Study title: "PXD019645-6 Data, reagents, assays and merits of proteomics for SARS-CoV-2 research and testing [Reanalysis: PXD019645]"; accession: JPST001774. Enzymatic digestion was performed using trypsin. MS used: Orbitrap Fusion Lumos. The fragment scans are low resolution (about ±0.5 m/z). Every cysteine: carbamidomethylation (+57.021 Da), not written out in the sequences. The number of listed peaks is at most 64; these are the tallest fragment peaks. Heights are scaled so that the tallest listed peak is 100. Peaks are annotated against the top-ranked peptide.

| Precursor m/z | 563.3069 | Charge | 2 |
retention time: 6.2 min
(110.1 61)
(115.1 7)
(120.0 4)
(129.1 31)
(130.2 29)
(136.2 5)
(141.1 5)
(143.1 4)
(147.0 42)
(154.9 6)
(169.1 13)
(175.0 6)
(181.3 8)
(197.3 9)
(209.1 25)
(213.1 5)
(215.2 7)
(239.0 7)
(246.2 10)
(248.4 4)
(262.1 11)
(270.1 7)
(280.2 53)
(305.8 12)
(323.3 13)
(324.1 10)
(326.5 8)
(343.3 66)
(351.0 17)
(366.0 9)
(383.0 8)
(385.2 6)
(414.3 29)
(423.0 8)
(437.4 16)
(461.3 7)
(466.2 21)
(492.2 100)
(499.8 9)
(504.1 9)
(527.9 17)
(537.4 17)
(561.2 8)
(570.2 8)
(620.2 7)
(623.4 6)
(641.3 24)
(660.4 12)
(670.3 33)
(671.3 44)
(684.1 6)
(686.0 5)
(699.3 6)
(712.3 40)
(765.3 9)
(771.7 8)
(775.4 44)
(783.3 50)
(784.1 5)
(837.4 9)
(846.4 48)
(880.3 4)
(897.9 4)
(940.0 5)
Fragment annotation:
| m/z | ion |
|---|---|
| 110.1 | imm H |
| 115.1 | a(2) |
| 120.0 | imm F |
| 129.1 | y(1)-H2O |
| 143.1 | b(2) |
| 147.0 | y(1) |
| 246.2 | y(2) |
| 262.1 | b(3)-H2O |
| 280.2 | b(3) |
| 343.3 | y(3) |
| 351.0 | b(4) |
| 414.3 | y(4) |
| 466.2 | b(5) |
| 492.2 | y(9)++ |
| 527.9 | y(10)++ |
| 561.2 | y(5) |
| 660.4 | y(6) |
| 712.3 | b(7) |
| 765.3 | b(8)-H2O |
| 775.4 | y(7) |
| 783.3 | b(8) |
| 846.4 | y(8) |
| 880.3 | b(9) |
Suggested sequence: AAHADVFAPVK
Conf.: almost certain
Modified residues: none
Chemical formula: C52H80N14O14
Explained intensity: 61%
Cleavages seen: 10 of 10
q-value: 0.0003
Measured neutral mass: 1124.599 Da
Residues the ladder does not order: none